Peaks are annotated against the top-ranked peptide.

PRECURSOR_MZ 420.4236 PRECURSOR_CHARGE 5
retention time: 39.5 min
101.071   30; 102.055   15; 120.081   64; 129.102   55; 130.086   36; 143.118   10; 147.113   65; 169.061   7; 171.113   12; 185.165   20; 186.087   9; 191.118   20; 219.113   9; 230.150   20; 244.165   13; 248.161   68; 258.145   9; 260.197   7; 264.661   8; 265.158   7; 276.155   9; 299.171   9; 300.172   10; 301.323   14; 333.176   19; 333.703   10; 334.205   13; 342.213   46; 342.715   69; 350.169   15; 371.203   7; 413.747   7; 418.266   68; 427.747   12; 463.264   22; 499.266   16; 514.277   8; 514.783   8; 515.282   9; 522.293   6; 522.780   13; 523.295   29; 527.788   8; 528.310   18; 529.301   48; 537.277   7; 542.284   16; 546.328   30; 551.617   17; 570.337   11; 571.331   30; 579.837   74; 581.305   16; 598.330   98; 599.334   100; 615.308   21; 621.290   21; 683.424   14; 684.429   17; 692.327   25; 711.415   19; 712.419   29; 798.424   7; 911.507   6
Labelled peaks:
147.11	y1 +K
260.20	y2 +L
615.31	y10 2+
171.11	b2 +IG
299.17	b3 +Q
129.10	y1-H2O
130.09	y1-NH3
143.12	a2
101.07	imm(Q)
102.06	imm(E)
120.08	imm(F)
Best candidate: IGQTNVQKPDRHEGFMLK (0.90)
Modifications: none
Elemental formula: C91H148N28O27S
Monoisotopic mass: 2097.0789 Da
Precursor error: +1.3 ppm
Cleavages seen: 5 of 17
From protein: Oxysterol-binding protein-related protein 6 (Osbpl6, Q8BXR9)
Location: 78-95
Species: Mus musculus
Measured neutral mass: 2097.082 Da
Stretches of unproven order: I1-G2, T4-K8, P9-M16

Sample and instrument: The sample derives from Mus musculus. Experimental condition: strain: C57BL/10J; extract: SDS lysate, MED FASP LysC and trypsin digest. The peptides come from proteins digested with trypsin. Note that the data were acquired on Q Exactive HF with HCD fragmentation.